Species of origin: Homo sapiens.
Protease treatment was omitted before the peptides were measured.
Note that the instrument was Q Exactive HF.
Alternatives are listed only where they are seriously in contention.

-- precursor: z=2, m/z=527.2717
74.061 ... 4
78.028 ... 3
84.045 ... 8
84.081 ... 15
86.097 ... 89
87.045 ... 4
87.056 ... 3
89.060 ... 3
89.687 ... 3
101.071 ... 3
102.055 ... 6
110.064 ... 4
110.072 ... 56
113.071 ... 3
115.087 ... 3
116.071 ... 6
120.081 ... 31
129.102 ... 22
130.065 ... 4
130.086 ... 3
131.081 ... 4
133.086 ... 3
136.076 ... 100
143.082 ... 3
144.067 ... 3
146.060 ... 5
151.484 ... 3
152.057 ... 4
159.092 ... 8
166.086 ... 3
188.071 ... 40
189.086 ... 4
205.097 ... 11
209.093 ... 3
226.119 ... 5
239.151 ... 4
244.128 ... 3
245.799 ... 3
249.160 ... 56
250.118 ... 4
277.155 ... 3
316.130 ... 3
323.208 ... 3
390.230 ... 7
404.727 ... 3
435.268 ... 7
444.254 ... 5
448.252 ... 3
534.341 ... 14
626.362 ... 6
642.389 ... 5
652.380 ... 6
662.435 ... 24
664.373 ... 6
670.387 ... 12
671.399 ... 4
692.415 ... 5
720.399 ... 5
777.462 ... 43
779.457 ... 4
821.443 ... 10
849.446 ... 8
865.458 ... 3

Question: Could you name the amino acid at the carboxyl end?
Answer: Tryptophan, symbol W.

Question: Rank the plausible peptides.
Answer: {"STVRLYEW": "fairly confident, 85%"}

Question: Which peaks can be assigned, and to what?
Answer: 136.076 -> imm Y, 86.097 -> imm L/I, 205.097 -> y1+, 821.443 -> a7+, 159.092 -> imm W, 849.446 -> b7+, 84.045 -> imm E-H2O, 102.055 -> imm E, 720.399 -> b6+, 444.254 -> b4+, 189.086 -> b2+, 74.061 -> imm T, 865.458 -> y6+, 316.130 -> y2-H2O+